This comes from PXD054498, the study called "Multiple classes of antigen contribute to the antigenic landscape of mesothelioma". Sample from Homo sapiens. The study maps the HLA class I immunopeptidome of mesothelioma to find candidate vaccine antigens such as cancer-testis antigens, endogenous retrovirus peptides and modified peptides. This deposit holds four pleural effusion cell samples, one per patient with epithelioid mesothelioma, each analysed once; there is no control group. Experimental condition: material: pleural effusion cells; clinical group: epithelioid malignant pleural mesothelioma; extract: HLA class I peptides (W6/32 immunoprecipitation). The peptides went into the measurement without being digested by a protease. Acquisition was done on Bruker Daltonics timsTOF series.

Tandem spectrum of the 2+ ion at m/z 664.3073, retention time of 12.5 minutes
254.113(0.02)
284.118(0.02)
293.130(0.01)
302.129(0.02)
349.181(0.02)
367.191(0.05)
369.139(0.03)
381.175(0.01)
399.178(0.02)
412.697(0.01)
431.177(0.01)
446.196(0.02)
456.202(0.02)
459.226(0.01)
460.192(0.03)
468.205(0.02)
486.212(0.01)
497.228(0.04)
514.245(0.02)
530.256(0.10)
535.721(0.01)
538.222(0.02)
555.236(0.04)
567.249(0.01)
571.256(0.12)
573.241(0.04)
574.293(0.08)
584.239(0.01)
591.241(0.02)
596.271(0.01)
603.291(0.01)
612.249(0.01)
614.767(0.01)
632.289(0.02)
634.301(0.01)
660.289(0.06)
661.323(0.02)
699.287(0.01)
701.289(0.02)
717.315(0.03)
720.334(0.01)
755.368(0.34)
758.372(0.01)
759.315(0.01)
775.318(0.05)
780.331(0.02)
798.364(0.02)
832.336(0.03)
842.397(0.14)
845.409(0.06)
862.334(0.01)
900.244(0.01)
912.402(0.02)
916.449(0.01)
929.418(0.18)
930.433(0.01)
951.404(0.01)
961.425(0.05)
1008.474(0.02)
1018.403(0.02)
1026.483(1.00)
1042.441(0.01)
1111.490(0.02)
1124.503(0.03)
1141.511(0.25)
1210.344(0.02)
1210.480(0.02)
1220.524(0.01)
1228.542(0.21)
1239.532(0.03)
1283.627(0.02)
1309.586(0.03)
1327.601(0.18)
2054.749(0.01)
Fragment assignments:
367.191 y3
530.256 y4
755.368 y6
842.397 y7
929.418 y8
1026.483 y9
1141.511 y10
571.256 y10(2+)
1228.542 y11
614.767 y11(2+)
302.129 b3
399.178 b4
486.212 b5
573.241 b6
798.364 b8
961.425 b9
1018.403 b10
349.181 y3-H2O
412.697 y7-H2O(2+)
912.402 y8-NH3
456.202 y8-H2O(2+)
1008.474 y9-H2O
1124.503 y10-NH3
1210.480 y11-H2O
284.118 b3-H2O
381.175 b4-H2O
468.205 b5-H2O
555.236 b6-H2O
780.331 b8-H2O
1327.601 precursor
446.196 internal PQYG
497.228 internal PSSPQ
574.293 internal PQYGK
660.289 internal PSSPQY
930.433 y8 13C
Proposed sequence: VSDPSSPQYGKY
Certainty: 99%
Mods: none
Molecular formula: C59H86N14O21
Theoretical neutral mass: 1326.6092 Da
Matched intensity: 82%
Cleavages seen: 9 of 11
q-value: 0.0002
Protein's organism: Homo sapiens
Observed mass: 1326.600 Da
Residues the ladder does not order: P7-Q8, K11-Y12